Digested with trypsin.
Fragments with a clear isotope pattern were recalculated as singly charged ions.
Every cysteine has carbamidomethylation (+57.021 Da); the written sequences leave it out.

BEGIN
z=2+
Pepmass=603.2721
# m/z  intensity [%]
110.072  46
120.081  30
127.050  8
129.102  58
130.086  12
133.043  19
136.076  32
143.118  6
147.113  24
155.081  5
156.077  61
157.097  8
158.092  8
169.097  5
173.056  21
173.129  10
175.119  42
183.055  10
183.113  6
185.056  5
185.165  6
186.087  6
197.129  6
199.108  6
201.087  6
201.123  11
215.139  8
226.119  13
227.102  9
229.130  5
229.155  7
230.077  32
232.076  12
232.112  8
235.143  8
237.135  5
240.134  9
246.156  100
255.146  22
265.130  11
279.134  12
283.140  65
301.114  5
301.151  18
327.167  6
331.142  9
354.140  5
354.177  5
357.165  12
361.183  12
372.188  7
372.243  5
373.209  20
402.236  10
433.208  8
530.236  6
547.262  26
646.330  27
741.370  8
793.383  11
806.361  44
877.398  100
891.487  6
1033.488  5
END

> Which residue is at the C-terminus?
R (arginine).

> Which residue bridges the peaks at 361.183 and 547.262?
The difference is 186.079, which corresponds to tryptophan (W), residue mass 186.079.

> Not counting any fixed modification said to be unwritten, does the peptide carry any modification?
No, none to report.

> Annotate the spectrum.
175.119	y1 +R
246.156	y2 +A
361.183	y3 +D
547.262	y4 +W
646.330	y5 +V
806.361	y6 +C
877.398	y7 +A
1033.488	y9 +GV
173.056	b2 +GD
230.077	b3 +G
158.092	y1-NH3
229.130	y2-NH3
530.236	y4-NH3
331.142	int VAC
133.043	immonium C(cam)

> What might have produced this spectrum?
GDGVACVWDAR
Confidence: 0.99
Lower-ranked matches: none

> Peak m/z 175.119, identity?
At m/z 175.119 the ion is y1, which denotes the last residue (R), charge 1+.

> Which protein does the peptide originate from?
GATOR complex protein MIOS (LOC118269197, A0A9R0D4W1, Spodoptera frugiperda), residues 243 to 253 (other genes whose proteins hold it: 1).